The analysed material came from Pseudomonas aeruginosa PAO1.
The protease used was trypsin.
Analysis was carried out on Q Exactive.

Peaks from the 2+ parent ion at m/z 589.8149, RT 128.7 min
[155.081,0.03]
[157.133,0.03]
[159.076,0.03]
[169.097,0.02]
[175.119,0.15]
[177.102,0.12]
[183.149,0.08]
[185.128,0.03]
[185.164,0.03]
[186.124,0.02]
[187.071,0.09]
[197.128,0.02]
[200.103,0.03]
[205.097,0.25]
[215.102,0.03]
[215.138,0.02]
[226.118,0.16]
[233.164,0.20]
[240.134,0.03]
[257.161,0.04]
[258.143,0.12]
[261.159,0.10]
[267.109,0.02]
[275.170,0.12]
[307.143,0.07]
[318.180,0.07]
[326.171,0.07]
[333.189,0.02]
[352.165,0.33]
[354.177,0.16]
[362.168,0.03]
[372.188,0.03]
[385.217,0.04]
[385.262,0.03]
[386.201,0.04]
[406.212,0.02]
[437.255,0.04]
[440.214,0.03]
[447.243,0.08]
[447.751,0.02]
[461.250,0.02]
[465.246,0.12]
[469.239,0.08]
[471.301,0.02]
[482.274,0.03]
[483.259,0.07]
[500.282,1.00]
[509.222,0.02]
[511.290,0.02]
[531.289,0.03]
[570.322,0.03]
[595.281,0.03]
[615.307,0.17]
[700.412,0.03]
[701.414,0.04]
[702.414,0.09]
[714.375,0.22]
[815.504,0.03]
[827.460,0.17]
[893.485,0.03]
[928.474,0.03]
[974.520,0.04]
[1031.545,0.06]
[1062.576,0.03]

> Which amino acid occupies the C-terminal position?
Lysine, i.e. K.

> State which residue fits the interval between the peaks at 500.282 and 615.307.
Observed difference: 115.025. Matching residue: aspartate (D). Residue mass: 115.027.

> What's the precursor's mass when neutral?
By the relation M = (m/z − 1.00728) × 2, M is 1177.615 Da.

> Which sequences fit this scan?
FGFLVDPQQK
Probability correct: 99%

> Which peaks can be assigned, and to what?
y2 at 275.170, y4 at 500.282, y5 at 615.307, y6 at 714.375, y7 at 827.460, y8 at 974.520, y9 at 1031.545, b2 at 205.097, b3 at 352.165, b4 at 465.246, y2-H2O at 257.161, y2-NH3 at 258.143, y3-H2O at 385.217, y3-NH3 at 386.201, y4-NH3 at 483.259, b4-H2O at 447.243, a2 at 177.102, a4 at 437.255, internal VD at 215.102, internal PQ at 226.118, internal FL-CO at 233.164, internal FL at 261.159, internal GFL at 318.180, internal PQQ at 354.177, internal VDPQ at 440.214

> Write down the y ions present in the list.
y2, y4, y5, y6, y7, y8 and y9.

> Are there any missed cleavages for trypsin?
Missed cleavages: none.